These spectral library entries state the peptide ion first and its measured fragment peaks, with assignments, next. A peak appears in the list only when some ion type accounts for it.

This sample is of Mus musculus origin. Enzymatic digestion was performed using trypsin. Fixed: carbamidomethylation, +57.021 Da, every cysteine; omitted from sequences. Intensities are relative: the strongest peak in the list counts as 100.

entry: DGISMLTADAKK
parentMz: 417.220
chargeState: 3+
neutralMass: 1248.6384
peak_mz: [129.102, 130.086, 145.061, 147.113, 173.056, 258.144, 346.245, 355.160, 373.723, 461.273, 482.759, 532.309, 633.356, 746.440]
intensity: [100, 24, 24, 34, 16, 14, 20, 14, 16, 24, 16, 44, 92, 80]
ann: ["y1-H2O", "y1-NH3", "a2", "y1", "b2", "a3", "y3", "b4-H2O", "y7 2+", "y4", "y9 2+", "y5", "y6", "y7"]
Conf.: confident

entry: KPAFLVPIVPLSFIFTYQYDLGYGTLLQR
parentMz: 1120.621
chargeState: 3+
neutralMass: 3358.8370
peak_mz: [101.071, 120.081, 136.075, 175.118, 183.148, 211.143, 249.122, 280.165, 292.128, 303.177, 310.212, 416.259, 427.233, 528.314, 529.343, 630.389, 656.413, 687.418, 696.422, 696.930, 850.471, 866.540, 907.495, 965.628, 1020.585, 1135.623, 1298.674, 1426.728, 1427.735, 1589.787, 1590.795]
intensity: [13, 54, 33, 47, 33, 42, 14, 35, 16, 20, 47, 30, 14, 27, 28, 18, 71, 53, 16, 18, 33, 20, 100, 65, 33, 55, 50, 28, 33, 17, 31]
ann: ["imm Q", "imm F", "imm Y", "y1", "int PI-CO", "int PI", "int FT", "b3-NH3", "int YQ", "y2", "int LVP", "y3", "b4-NH3", "int PAFLV", "y4", "y5", "b6", "y6", "b13-H2O 2+", "b13-NH3 2+", "y7", "b8", "y8", "b9", "y9", "y10", "y11", "y12", "y12 isotope", "y13", "y13 isotope"]
Conf.: confident